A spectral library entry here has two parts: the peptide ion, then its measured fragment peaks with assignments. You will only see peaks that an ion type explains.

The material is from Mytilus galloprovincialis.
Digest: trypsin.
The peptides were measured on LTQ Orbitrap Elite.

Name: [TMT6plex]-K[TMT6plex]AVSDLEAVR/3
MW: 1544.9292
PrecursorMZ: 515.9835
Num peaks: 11
102.054 8 imm(E)
158.092 12 y1-NH3
175.118 93 y1
230.170 100 whole tag
257.160 11 y2-NH3
345.223 30 y3
480.301 10 b5++
587.350 61 y5
789.409 63 y7
959.513 69 y9
959.591 12 b5
How sure: 0.98

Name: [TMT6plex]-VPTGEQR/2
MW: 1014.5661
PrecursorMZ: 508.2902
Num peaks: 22
101.070 4 imm(Q)
102.055 3 imm(E)
158.092 5 y1-NH3
175.119 29 y1
230.170 100 whole tag
256.129 3 internal-PTG
286.151 9 y2-NH3
301.244 44 a1
303.178 27 y2
329.239 34 b1
385.172 9 internal-PTGE
489.242 4 y4
513.231 6 internal-PTGEQ
527.341 6 b3
584.361 9 b4
590.290 6 y5
669.329 4 y6-H2O
670.316 24 y6-NH3
685.410 13 a5
687.342 81 y6
713.400 16 b5
1015.568 11 prec
How sure: 0.99